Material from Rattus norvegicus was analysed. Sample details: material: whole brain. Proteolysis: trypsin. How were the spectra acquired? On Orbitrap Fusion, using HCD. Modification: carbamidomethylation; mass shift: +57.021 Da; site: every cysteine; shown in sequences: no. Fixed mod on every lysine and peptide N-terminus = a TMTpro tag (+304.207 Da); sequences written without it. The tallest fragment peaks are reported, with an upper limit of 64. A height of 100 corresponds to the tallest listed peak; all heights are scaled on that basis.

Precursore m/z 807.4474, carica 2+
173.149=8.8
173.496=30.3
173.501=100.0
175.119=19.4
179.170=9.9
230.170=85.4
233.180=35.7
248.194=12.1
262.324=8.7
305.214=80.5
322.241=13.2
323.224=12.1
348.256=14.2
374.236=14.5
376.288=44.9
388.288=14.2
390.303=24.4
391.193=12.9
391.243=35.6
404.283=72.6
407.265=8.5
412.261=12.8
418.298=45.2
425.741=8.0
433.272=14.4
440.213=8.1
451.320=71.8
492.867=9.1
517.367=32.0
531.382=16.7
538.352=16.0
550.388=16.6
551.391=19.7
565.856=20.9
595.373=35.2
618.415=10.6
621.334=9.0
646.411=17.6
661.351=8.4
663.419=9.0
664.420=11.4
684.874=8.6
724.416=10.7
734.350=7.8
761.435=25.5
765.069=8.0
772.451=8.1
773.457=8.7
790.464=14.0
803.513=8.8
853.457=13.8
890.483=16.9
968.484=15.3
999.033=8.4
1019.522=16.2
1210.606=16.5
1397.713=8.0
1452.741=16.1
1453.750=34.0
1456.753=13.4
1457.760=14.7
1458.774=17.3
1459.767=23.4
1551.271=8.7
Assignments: 451.320 = y1, 538.352 = y2, 595.373 = y3, 724.416 = y4, 853.457 = y5, 968.484 = y6, 1210.606 = y8, 404.283 = b1, 517.367 = b2, 646.411 = b3, 761.435 = b4, 890.483 = b5, 1019.522 = b6, 376.288 = a1, 618.415 = a3, 305.214 = tag ion
Suggested sequence: VLEDEEGSK
Confidence: 99%
Mods: only the fixed ones
Molecular formula: C57[13C]14H118N12[15N]4O25
Calculated monoisotopic mass: 1612.8805 Da
Intensity explained: 36%
Bond coverage: 8 of 8
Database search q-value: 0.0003
From protein: Ribosomal RNA-processing protein 42 (Exosc7, A0ABK0M8G9)
Species: Rattus norvegicus
Neutral mass: 1612.880 Da